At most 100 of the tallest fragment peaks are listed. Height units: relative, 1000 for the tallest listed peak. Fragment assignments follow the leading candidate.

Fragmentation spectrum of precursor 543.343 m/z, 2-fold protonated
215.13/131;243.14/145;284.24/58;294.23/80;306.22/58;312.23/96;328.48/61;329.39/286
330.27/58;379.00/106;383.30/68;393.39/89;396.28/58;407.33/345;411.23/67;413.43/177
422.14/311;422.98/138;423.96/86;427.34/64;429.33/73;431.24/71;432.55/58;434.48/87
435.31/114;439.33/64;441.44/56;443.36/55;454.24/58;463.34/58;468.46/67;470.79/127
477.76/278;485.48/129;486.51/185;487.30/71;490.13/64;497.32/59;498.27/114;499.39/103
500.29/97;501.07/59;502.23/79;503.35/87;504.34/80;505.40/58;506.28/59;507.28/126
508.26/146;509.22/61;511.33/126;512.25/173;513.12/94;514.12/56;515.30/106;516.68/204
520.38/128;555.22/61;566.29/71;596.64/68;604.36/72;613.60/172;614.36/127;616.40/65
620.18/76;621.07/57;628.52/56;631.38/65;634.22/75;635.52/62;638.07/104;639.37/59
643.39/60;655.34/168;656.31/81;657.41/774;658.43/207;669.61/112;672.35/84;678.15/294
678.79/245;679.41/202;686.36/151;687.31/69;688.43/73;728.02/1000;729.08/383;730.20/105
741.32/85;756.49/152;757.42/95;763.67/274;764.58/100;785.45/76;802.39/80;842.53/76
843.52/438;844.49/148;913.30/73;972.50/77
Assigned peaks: 215.13: a2, 243.14: b2, 294.23: y2, 312.23: b3-18, 329.39: y5^2, 379.00: y6^2, 407.33: y3, 411.23: b4-18, 422.14: y7^2, 429.33: b4, 503.35: y4-17, 520.38: y4, 566.29: b5, 657.41: y5, 658.43: y5 M+1, 679.41: b6, 756.49: y6, 757.42: y6 M+1, 843.52: y7, 844.49: y7 M+1, 972.50: y8
Leading candidate: LESVHIILR[Label:13C(6)] [high]
PTMs: a heavy SILAC label on R9
Formula: C43[13C]6H86N14O13
Bond coverage: 7 of 8
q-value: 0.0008
From protein: Exportin-7 (XPO7, Q9UIA9)

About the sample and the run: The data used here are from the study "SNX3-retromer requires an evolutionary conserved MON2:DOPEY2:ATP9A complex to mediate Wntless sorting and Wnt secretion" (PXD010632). Origin (species): Homo sapiens. Sample conditions: strain: RPE-1; material: cell lysate; extract: GFP nanotrap immunoprecipitation; silac channels: GFP (light), GFP-SNX3 (medium), GFP-SNX12 (heavy). Proteins were digested with trypsin. Note that the data were acquired on LTQ Orbitrap Velos with CID fragmentation. Fragment masses are of low resolution, good to about 0.5 m/z.